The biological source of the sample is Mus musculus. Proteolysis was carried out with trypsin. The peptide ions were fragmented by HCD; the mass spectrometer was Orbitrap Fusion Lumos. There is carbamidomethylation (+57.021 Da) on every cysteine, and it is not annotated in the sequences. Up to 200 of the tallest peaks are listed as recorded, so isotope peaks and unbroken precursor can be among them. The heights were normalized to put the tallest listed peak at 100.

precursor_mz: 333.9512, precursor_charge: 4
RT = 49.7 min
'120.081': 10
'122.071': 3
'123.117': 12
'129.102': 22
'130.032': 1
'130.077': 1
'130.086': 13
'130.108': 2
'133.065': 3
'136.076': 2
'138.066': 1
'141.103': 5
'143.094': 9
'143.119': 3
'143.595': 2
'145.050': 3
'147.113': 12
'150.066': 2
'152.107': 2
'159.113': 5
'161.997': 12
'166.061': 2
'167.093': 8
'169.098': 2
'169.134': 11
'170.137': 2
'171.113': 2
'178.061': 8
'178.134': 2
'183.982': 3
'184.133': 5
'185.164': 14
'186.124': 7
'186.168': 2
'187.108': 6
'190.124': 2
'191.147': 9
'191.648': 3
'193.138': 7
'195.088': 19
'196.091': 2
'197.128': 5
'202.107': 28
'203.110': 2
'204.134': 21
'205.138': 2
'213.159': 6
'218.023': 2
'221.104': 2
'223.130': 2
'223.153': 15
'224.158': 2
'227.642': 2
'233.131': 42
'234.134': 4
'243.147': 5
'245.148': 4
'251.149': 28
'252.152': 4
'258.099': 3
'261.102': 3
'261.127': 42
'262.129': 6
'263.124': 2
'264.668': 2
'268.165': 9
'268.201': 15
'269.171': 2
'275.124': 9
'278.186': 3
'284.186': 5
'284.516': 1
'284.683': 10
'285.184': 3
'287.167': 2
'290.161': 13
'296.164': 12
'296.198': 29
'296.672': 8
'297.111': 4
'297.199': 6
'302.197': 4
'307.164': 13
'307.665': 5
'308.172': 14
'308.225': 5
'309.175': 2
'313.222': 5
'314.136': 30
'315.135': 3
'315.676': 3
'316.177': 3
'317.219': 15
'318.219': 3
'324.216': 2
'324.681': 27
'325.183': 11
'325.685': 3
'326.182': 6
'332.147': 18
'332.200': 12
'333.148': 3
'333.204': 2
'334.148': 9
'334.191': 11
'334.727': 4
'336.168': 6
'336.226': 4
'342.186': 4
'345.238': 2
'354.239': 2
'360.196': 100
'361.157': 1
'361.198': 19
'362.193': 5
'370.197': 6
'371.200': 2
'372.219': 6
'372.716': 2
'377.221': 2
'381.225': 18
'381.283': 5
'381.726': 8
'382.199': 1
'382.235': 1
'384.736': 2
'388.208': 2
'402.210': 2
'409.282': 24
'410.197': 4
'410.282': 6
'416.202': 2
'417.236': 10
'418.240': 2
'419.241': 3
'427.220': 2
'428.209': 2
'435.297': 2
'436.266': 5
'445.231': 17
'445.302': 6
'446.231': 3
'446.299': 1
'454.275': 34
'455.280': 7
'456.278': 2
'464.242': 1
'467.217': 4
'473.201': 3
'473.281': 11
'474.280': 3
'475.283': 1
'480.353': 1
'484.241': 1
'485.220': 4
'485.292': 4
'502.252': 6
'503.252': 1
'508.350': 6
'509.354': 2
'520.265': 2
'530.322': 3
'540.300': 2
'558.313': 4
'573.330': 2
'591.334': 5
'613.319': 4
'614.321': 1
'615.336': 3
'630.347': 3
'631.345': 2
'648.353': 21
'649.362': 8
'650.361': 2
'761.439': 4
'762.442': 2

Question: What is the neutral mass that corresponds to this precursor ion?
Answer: 1331.776 Da, calculated as (m/z − 1.00728) × 4.

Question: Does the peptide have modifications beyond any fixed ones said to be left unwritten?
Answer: Yes, this peptide carries oxidation on M1.

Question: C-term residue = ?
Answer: It is lysine (K).

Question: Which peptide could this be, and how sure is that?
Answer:
* M[Oxidation]IVIVLGHHLGK: 0.99

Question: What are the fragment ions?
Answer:
- 147.113: y1
- 204.134: y2
- 317.219: y3
- 159.113: y3 2+
- 454.275: y4
- 227.642: y4 2+
- 591.334: y5
- 648.353: y6
- 324.681: y6 2+
- 761.439: y7
- 381.225: y7 2+
- 261.127: b2
- 360.196: b3
- 473.281: b4
- 377.221: b10 3+
- 129.102: y1-H2O
- 130.086: y1-NH3
- 186.124: y2-H2O
- 187.108: y2-NH3
- 436.266: y4-H2O
- 197.128: b2-CH4SO
- 296.198: b3-CH4SO
- 342.186: b3-H2O
- 409.282: b4-CH4SO
- 508.350: b5-CH4SO
- 233.131: a2
- 332.200: a3
- 308.172: int LGH
- 332.147: int GHH
- 388.208: int HHL
- 445.231: int LGHH
- 205.138: y2 isotope
- 234.134: a2 isotope
- 262.129: b2 isotope
- 297.199: b3-CH4SO isotope
- 309.175: int LGH isotope
- 318.219: y3 isotope
- 325.183: y6 2+ isotope
- 325.685: y6 2+ 2nd isotope
- 333.148: int GHH isotope
- 333.204: a3 isotope
- 361.198: b3 isotope
- 381.726: y7 2+ isotope
- 410.282: b4-CH4SO isotope
- 446.231: int LGHH isotope
- 455.280: y4 isotope
- 474.280: b4 isotope
- 475.283: b4 2nd isotope
- 509.354: b5-CH4SO isotope
- 649.362: y6 isotope
- 650.361: y6 2nd isotope
- 762.442: y7 isotope

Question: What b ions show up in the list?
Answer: b2, b3, b4 and b10.

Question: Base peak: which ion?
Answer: The peak at m/z 360.196 belongs to b3, i.e. the first 3 residues (MIV), charge 1+.

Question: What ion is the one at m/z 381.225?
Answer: The ion y7 2+ gives the peak at m/z 381.225; it corresponds to the last 7 residues (LGHHLGK), charge 2+.